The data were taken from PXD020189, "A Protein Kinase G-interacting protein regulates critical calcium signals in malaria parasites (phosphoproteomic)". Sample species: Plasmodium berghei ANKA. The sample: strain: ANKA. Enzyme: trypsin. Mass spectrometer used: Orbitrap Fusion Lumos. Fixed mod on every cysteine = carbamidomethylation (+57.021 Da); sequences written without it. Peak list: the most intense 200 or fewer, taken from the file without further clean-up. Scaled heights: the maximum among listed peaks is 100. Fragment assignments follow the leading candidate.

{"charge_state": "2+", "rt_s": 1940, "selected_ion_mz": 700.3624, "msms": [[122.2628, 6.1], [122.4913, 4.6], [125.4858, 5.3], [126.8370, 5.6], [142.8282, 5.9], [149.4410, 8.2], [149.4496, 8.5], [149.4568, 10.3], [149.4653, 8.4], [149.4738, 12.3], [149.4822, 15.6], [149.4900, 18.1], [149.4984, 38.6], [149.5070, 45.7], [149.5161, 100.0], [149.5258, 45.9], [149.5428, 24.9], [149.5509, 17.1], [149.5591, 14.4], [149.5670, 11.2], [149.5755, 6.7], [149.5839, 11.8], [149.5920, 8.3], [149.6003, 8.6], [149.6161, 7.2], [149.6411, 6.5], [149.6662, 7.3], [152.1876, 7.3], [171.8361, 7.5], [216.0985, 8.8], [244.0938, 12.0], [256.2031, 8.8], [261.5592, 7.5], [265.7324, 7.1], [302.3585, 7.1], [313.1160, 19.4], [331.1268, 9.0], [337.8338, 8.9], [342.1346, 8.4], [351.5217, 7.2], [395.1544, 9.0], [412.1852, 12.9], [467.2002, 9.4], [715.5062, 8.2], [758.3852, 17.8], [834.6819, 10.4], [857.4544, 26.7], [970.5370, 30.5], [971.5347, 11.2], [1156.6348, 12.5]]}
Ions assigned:
758.3852 y8
857.4544 y9
970.5370 y10
1156.6348 y12
244.0938 b2
331.1268 b3
313.1160 b3-H2O
412.1852 b4-H2O
216.0985 a2
971.5347 y10 iso1
Sequence: NESVLVSAHTSAGK
Reliability: fairly confident
Mods: none
Molecular formula: C58H98N18O22
Theoretical neutral mass: 1398.7103 Da
Precursor mass error: -0.0 ppm
Matched intensity: 22%
Bond coverage: 5 of 13
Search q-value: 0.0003
Protein: ATP-dependent RNA helicase, putative (PBANKA_0100900, A0A509ADB0)
Taxon: Plasmodium berghei
Measured neutral mass: 1398.710 Da
Residues whose order the peaks leave open: N1-E2, S7-K14